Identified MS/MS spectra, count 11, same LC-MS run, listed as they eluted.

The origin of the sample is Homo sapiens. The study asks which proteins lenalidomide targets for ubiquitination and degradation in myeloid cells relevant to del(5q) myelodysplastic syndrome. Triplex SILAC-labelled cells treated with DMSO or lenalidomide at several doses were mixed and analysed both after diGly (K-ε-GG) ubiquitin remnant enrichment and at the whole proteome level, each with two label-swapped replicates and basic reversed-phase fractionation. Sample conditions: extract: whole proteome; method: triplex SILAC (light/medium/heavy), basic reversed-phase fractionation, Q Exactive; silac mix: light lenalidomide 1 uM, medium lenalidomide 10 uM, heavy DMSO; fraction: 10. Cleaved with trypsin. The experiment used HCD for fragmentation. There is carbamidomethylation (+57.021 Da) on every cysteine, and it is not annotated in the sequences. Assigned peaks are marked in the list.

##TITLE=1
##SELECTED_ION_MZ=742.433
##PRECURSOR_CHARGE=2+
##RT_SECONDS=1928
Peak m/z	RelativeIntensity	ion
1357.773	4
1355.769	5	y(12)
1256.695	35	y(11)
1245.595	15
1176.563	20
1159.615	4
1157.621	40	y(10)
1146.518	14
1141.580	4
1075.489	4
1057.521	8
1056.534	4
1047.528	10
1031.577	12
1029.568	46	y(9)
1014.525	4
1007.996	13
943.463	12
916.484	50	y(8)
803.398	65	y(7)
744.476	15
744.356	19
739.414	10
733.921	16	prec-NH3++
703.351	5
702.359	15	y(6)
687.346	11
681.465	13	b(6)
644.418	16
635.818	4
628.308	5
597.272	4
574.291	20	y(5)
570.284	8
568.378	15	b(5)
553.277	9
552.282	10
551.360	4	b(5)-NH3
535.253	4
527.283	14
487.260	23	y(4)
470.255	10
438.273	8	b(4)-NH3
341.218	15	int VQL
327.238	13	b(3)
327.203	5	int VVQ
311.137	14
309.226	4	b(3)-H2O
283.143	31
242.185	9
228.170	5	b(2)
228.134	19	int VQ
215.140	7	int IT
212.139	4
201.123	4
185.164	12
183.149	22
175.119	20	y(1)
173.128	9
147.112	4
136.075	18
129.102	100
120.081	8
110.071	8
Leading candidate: KVVQLITQSPSQR
How sure: 99%
PTMs: none | Elemental formula: C64H114N20O20 | Order taken from the database: P10-Q12

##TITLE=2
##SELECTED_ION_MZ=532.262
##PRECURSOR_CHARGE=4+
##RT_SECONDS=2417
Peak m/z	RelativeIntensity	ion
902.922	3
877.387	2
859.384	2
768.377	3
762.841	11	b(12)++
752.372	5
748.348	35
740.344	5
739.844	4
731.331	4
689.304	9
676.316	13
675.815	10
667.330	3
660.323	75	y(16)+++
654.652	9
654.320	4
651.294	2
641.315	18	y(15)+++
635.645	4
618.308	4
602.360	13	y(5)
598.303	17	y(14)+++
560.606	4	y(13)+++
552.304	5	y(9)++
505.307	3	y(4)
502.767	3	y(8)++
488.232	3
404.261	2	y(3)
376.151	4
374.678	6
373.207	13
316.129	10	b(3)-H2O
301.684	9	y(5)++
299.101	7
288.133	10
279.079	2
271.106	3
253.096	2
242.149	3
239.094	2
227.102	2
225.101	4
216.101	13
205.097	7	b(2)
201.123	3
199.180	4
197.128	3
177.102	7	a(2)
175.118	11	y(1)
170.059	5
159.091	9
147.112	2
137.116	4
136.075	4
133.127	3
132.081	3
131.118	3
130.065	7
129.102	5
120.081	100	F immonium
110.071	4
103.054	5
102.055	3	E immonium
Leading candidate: FGEIRECMVMRDPTTKR
How sure: 99%
PTMs: only the fixed ones | Elemental formula: C88H148N28O27S3 | Order taken from the database: R5-M8, M10-D12, T15-K16

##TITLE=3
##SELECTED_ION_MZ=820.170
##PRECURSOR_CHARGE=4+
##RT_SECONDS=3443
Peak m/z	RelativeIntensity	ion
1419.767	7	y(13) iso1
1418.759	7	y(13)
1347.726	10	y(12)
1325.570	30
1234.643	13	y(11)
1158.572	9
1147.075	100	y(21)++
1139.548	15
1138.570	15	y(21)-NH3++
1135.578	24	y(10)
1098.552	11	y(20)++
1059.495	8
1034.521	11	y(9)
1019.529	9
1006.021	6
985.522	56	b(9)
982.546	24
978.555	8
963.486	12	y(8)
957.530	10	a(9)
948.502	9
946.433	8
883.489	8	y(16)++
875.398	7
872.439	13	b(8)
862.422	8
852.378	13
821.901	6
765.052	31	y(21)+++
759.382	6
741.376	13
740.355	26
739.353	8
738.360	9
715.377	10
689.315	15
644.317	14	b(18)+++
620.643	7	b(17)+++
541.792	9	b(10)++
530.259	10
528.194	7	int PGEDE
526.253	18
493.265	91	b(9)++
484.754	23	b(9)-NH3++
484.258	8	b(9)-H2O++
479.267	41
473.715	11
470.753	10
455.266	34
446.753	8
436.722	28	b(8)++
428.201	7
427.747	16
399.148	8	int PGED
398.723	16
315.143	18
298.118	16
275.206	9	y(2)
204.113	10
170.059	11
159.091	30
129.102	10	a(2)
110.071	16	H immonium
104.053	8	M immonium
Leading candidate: VGRKDGQMLPGEDEPLHALVTANTMENVKK
How sure: 90%
PTMs: none | Elemental formula: C139H233N41O46S2 | Order taken from the database: V1-M8, G11-E14, P15-H17, N23-V28

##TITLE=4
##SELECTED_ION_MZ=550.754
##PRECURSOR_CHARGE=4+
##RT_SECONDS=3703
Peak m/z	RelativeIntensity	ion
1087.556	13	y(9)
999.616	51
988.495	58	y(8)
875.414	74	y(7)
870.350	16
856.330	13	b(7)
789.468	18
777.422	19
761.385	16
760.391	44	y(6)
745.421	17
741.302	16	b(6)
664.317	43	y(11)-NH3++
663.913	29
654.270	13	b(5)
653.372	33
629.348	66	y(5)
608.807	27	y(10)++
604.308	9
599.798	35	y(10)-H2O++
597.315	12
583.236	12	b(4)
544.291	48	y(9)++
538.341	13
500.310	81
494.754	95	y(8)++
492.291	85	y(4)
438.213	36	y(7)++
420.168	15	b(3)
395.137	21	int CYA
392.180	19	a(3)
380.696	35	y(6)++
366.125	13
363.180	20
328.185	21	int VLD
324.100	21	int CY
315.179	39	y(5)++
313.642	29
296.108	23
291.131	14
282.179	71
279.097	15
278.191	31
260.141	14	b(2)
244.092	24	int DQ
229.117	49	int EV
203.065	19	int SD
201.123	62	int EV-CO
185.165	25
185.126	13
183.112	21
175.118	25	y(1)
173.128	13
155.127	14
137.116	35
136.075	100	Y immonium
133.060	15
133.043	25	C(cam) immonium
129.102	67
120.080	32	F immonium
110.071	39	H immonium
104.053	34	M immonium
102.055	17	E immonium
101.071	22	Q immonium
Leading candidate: MKCYASDQEVLDMHGFLR
How sure: 99%
PTMs: only the fixed ones | Elemental formula: C94H146N26O29S3 | Order taken from the database: M1-K2, G15-L17

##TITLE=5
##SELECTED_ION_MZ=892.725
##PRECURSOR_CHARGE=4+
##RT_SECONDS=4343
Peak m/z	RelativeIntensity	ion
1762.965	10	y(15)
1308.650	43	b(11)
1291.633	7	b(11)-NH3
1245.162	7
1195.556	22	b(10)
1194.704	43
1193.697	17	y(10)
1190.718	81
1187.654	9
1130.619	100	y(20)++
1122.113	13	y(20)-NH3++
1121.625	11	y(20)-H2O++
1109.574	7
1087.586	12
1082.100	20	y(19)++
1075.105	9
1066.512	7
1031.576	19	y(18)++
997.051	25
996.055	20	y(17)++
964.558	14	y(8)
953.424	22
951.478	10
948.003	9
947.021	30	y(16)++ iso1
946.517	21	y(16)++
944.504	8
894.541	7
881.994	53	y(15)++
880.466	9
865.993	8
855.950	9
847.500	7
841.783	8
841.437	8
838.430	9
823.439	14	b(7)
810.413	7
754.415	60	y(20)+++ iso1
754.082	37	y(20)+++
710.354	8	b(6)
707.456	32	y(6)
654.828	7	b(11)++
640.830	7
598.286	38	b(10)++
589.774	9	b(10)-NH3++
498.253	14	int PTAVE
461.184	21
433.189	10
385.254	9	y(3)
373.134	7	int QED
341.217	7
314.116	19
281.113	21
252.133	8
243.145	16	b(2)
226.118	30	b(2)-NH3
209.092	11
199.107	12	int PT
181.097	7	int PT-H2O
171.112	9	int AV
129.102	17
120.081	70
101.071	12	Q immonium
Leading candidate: NKPQQNLQEDLPTAVEPLMEVTKQEPPKPLR
How sure: 90%
PTMs: none | Elemental formula: C156H259N43O50S | Order taken from the database: N1-K2, P3-N6, Q8-D10, P17-V21, T22-K23, Q24-E25, P26-K28, P29-R31

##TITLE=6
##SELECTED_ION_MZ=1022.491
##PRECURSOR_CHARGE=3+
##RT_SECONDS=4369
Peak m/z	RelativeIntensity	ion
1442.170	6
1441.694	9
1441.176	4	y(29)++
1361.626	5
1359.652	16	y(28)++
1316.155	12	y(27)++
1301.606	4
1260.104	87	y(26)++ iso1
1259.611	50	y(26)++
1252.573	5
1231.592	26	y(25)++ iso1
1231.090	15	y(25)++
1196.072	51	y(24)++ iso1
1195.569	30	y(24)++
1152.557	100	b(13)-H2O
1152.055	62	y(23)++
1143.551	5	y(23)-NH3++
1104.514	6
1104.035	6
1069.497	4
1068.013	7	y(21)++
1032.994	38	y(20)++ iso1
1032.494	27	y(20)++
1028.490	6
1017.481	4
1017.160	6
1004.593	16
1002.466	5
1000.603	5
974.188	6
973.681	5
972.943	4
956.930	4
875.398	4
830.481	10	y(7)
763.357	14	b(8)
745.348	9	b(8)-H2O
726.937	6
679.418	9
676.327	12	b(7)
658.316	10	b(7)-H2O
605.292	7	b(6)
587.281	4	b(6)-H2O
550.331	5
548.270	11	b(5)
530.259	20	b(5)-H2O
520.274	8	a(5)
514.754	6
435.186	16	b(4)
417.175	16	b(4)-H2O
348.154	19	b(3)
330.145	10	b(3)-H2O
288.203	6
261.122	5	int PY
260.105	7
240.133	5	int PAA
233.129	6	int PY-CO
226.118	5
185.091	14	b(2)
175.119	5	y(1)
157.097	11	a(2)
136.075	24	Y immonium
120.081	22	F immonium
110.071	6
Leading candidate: SPYSLGASPAAPAFGGSPASSMEDASEVIRR
How sure: 90%
PTMs: none | Elemental formula: C131H205N37O46S | Order taken from the database: S1-P2, P9-A10, P12-D24, A25-R30

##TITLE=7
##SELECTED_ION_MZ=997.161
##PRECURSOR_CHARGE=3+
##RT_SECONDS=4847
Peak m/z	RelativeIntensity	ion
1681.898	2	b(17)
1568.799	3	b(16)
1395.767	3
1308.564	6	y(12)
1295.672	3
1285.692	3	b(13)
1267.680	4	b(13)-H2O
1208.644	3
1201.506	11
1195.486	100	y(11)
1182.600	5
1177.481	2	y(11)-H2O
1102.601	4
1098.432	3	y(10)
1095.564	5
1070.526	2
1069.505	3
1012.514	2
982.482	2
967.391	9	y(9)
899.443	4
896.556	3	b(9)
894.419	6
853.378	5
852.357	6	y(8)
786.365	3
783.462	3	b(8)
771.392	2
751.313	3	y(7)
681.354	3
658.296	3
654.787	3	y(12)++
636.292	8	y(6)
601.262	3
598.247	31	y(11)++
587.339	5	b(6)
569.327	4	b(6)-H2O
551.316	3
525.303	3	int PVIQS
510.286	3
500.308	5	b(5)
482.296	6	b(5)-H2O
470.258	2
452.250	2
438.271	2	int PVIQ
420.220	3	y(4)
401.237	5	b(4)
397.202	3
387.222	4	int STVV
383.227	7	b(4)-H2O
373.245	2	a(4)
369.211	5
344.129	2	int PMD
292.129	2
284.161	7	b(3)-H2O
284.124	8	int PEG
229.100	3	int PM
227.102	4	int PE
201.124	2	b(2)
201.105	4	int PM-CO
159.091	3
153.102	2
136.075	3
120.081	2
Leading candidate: LSTVVSPVIQSSSPEGLIPMDTDSESASR
How sure: 99%
PTMs: none | Elemental formula: C125H209N33O49S | Order taken from the database: L1-S2, T3-V4, P7-V8, Q10-S13, P14-G16, S24-E25, S26-R29

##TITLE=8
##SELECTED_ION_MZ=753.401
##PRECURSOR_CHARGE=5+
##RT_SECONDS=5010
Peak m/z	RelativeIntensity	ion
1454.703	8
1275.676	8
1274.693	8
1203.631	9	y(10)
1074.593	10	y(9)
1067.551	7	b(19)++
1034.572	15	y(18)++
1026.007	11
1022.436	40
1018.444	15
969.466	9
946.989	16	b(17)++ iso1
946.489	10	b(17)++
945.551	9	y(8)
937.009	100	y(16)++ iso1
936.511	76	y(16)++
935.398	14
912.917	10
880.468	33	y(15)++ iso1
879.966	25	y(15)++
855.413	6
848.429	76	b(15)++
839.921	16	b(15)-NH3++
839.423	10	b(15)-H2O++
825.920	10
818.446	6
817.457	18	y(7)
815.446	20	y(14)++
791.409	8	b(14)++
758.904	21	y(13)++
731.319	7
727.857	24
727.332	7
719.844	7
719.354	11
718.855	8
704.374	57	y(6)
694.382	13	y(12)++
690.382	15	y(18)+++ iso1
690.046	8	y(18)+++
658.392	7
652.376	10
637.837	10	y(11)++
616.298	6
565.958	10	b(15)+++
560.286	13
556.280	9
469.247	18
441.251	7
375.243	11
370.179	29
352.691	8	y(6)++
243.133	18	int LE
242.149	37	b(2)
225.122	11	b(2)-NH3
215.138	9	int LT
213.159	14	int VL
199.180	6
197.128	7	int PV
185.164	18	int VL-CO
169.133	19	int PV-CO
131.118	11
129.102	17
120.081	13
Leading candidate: IQPKEEDQKPLTSSNPVLELELAEEKLPMTLSR
How sure: 90%
PTMs: none | Elemental formula: C164H276N42O56S | Order taken from the database: I1-Q2, P3-S14, P16-V17, P28-R33

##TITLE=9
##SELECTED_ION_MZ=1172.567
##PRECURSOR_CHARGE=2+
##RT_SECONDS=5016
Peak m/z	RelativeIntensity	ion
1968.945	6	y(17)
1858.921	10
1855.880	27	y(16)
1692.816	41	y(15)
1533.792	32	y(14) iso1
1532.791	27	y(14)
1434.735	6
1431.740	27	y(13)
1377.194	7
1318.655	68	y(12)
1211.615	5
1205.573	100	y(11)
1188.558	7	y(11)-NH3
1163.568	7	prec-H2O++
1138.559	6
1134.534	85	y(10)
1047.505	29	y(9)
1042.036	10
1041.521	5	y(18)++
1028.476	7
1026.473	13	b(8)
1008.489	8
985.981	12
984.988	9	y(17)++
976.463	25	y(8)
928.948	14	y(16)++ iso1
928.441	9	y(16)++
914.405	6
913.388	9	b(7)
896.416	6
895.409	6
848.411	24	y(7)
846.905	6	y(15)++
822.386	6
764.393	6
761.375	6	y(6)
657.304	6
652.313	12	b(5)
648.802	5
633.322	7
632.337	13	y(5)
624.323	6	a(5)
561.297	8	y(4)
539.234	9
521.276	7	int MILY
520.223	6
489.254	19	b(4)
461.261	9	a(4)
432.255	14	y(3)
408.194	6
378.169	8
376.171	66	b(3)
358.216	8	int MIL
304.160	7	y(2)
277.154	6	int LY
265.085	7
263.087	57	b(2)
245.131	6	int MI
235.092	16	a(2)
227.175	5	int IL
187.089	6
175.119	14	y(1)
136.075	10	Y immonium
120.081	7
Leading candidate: MMILYCTLLASAQSEAEKER
How sure: 99%
PTMs: only the fixed ones | Elemental formula: C99H166N26O33S3 | Order taken from the database: none

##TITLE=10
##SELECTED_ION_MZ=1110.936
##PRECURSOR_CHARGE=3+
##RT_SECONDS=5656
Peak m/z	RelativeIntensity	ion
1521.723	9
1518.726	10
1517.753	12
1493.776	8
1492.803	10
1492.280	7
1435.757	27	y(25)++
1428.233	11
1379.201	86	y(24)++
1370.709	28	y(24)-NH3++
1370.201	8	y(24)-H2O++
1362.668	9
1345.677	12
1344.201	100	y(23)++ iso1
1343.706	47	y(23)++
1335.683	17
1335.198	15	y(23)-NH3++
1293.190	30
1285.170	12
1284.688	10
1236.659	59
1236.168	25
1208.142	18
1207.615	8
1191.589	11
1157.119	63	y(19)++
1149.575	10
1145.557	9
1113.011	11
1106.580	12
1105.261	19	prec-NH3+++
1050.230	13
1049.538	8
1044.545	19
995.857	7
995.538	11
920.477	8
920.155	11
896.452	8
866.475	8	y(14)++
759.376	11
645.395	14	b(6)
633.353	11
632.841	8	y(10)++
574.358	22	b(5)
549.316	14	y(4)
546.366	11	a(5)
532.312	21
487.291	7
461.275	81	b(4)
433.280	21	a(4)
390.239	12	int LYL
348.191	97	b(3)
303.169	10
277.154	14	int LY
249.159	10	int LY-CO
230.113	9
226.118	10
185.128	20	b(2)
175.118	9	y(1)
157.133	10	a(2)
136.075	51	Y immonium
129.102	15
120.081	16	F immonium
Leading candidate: ALYLIATNGTPELQNPEKLSPIFRDFLNR
How sure: 90%
PTMs: none | Elemental formula: C152H240N40O44 | Order taken from the database: A1-L2, T7-T10, P11-N15, P16-L19, S20-D25, F26-N28

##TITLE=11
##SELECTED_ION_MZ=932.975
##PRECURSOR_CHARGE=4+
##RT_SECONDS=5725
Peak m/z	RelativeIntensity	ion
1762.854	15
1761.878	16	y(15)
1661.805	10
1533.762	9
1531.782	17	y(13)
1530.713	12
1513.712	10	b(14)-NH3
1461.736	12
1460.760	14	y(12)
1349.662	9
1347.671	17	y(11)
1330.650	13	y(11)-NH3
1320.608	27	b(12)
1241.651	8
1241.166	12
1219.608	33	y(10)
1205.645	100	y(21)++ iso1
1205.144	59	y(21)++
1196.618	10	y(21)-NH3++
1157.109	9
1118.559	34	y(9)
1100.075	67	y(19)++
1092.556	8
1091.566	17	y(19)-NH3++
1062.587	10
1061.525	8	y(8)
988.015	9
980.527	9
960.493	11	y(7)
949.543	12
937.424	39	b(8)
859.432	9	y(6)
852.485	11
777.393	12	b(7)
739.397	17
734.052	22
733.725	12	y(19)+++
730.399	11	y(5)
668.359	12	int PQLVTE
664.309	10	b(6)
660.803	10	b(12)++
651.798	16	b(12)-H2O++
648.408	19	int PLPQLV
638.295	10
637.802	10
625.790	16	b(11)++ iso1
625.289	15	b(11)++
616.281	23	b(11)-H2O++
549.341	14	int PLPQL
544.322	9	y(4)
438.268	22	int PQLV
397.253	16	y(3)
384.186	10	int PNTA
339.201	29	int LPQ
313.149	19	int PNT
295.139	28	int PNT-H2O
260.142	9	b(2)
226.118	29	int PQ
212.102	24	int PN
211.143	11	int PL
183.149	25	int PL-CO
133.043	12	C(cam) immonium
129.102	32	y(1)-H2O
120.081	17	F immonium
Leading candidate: MKAFGELCPNTAPLPQLVTEALQTGTTEWFHLK
How sure: 99%
PTMs: only the fixed ones | Elemental formula: C169H262N42O49S2 | Order taken from the database: M1-K2, A3-E6, P9-T11, P13-L14, P15-V18, T19-E20, H31-K33